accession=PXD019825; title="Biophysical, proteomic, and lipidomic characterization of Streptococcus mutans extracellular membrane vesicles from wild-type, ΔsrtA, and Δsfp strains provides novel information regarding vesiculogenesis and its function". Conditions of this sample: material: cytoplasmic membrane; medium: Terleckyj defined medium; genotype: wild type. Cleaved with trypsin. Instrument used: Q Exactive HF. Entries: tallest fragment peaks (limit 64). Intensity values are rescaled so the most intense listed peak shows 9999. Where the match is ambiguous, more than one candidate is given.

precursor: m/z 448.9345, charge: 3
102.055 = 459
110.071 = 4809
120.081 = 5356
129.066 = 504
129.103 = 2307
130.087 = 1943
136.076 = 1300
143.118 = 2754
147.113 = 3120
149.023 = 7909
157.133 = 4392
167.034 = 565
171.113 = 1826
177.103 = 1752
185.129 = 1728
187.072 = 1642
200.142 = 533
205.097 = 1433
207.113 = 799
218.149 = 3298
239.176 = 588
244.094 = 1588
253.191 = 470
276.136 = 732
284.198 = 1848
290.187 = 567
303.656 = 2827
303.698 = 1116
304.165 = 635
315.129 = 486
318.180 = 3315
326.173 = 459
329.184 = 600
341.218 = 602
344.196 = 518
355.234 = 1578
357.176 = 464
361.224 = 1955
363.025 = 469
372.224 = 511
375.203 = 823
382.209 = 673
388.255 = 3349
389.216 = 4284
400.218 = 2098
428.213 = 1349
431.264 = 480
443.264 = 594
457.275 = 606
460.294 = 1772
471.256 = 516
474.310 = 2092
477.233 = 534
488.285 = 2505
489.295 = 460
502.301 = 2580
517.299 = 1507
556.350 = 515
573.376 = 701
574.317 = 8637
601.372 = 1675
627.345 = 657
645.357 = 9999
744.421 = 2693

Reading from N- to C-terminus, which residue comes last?
Lysine, i.e. K.

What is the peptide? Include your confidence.
FGIIAVVAGEGLAK [99%]

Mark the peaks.
147.113 [y1], 218.149 [y2], 388.255 [y4], 517.299 [y5], 574.317 [y6], 645.357 [y7], 744.421 [y8], 205.097 [b2], 318.180 [b3], 431.264 [b4], 502.301 [b5], 601.372 [b6], 129.103 [y1-H2O], 130.087 [y1-NH3], 627.345 [y7-H2O], 177.103 [a2], 290.187 [a3], 474.310 [a5], 573.376 [a6], 443.264 [parent-NH3+++], 129.066 [AG internal], 143.118 [GI-CO internal], 157.133 [IA-CO internal], 171.113 [GI internal], 185.129 [IA internal], 187.072 [GE internal], 244.094 [GEG internal], 284.198 [GII internal], 315.129 [AGEG internal], 341.218 [AVVA internal], 355.234 [GIIA internal], 357.176 [VAGE internal], 102.055 [imm E], 120.081 [imm F]

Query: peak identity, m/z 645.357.
m/z 645.357 corresponds to y7, i.e. the last 7 residues (AGEGLAK), charge 1+.

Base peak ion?
The ion observed at m/z 645.357 is y7. It represents the last 7 residues (AGEGLAK), charge 1+.

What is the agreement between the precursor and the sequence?
From the calculated m/z, 448.9344, an error of +0.3 ppm follows.